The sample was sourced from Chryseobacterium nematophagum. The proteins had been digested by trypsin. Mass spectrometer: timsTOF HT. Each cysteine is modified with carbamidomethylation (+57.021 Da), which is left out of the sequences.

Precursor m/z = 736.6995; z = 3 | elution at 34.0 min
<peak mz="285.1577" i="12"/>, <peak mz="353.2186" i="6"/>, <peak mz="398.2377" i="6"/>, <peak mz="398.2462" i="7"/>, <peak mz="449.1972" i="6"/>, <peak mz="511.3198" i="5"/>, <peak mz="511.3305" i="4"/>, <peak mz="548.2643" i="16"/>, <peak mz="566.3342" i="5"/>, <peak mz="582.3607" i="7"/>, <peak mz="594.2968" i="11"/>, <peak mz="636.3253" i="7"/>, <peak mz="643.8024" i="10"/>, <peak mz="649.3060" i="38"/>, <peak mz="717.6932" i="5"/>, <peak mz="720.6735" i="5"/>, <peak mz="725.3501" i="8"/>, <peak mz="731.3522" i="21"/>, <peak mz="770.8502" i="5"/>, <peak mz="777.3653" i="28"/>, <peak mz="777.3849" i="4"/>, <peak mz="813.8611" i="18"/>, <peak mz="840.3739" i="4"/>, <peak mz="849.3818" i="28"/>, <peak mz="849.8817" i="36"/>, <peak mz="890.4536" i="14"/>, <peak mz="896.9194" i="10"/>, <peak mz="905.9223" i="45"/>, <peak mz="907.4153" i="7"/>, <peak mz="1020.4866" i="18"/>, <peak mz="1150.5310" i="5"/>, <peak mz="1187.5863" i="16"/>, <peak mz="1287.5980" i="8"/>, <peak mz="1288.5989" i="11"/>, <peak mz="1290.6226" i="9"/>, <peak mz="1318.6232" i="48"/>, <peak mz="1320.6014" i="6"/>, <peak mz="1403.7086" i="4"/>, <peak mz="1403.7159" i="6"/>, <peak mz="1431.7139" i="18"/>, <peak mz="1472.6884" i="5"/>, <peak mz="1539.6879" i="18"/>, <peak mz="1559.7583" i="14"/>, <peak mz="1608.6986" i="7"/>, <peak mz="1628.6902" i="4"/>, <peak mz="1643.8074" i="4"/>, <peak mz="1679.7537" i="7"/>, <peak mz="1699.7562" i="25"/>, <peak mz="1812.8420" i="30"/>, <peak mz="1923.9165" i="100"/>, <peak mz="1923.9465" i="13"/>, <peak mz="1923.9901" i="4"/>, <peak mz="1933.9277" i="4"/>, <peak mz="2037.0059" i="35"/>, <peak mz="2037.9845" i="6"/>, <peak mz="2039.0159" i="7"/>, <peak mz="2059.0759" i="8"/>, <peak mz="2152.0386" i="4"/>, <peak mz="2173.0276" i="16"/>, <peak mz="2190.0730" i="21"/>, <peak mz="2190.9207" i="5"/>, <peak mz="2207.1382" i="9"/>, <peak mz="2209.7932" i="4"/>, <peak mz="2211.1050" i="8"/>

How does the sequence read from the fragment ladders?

Converting the precursor at m/z 736.6995 (3+) to neutral mass gives 2207.077 Da.

y series, read from the C-terminus, starting from water plus a proton (19.018):
y? 449.1972: +430.1794 = a stretch of undetermined residues
y? 548.2643: +99.0671 = V
y? 649.3060: +101.0417 = T
y? 777.3653: +128.0593 = Q
y? 890.4536: +113.0883 = L/I
y? 1150.5310: +260.0774 = maybe E + M; order not shown
y? 1287.5980: +137.0670 = H
y? 1539.6879: +252.0899 = maybe D + H; order not shown
y? 1923.9165: +384.2286 = a stretch of undetermined residues
y? 2037.0059: +113.0894 = L/I
From the last y ion up to MH+: 171.08 = maybe G + N; order not shown

b series, N-terminal residue first, counted from a proton (1.007):
b? 285.1577: +284.1504 = maybe Q + R; order not shown
b? 398.2377: +113.0800 = L/I
b? 511.3198: +113.0821 = L/I
b? 582.3607: +71.0409 = A
b? 1187.5863: +605.2256 = a stretch of undetermined residues
b? 1318.6232: +131.0369 = M
b? 1431.7139: +113.0907 = L/I
b? 1559.7583: +128.0444 = Q

Joining the ladders at b 582.3607 and y 1539.6879: 87.04 = S
Joining the ladders at b 1187.5863 and y 1150.5310: 129.03 = E

So far the sequence reads <gap 171.08>LLLAS<gap 252.0899>HEMLQTV<gap 430.1794>, with masses in place of the unread parts. Leu and Ile weigh the same, so both are written L.

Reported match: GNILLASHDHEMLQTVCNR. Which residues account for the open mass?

171.08: GN, 171.064 by calculation
252.0899: HD, 252.086 by calculation
430.1794: C(+57.02)NR, 430.175 by calculation
Peptide mass: 2207.058 Da (calculated).

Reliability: 99%
Marked peaks:
1923.9165	y16
1318.6232	b12
905.9223	y15(2+)
649.3060	y5
849.8817	y14(2+) iso1
2037.0059	y17
777.3653	y6
849.3818	y14(2+)
1539.6879	y12
1431.7139	b13
813.8611	y13(2+)
1187.5863	b11
548.2643	y4
890.4536	y7
1559.7583	b14
285.1577	b3
594.2968	b11(2+)
1288.5989	y10 iso1
896.9194	y15-18(2+)
1290.6226	a12
1287.5980	y10
1679.7537	y14-18
582.3607	b6
1608.6986	y13-18
1403.7159	a13
398.2377	b4
449.1972	y3
511.3198	b5
717.6932	y18(3+)
1150.5310	y9
1643.8074	b15-17
840.3739	y14-18(2+)